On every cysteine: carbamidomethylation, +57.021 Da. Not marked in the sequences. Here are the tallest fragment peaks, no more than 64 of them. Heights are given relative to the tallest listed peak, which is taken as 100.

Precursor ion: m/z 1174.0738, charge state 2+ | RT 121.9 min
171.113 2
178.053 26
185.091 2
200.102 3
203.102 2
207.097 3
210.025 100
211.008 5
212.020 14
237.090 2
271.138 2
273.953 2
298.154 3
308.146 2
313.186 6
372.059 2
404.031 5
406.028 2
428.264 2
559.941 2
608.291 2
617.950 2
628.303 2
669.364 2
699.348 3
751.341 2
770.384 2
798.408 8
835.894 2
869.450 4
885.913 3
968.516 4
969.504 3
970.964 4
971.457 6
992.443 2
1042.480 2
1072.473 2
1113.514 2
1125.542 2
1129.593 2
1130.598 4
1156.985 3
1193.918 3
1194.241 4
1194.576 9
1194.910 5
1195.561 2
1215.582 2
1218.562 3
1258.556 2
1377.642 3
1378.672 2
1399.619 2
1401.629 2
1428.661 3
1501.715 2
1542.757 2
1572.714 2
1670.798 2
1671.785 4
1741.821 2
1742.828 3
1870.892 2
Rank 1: VAPSKWEAVDESELEAQAVTTS (99%)
Modifications: none
Chemical formula: C101H159N25O39
Calculated mass: 2346.1227 Da
Share of listed intensity explained: 18%
Cleavages seen: 11 of 21
Termini: one end was not made by the enzyme
Order not shown by the fragments: V1-A2, P3-W6, D10-E13, L14-E15, Q17-A18, T21-S22
Marked peaks: 171.113 (b2); 207.097 (y2); 308.146 (y3); 669.364 (b6); 798.408 (b7); 835.894 (b15 2+); 869.450 (b8); 968.516 (b9); 970.964 (b18 2+); 971.457 (b18 2+ isotope); 1194.576 (b11-H2O); 1195.561 (b11-NH3); 1428.661 (b13); 1670.798 (b15); 1741.821 (b16); 1742.828 (b16 isotope)

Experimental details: Species in the dataset: Homo sapiens and Mus musculus. Proteins were cut into peptides with trypsin. MS/MS acquired on Q Exactive.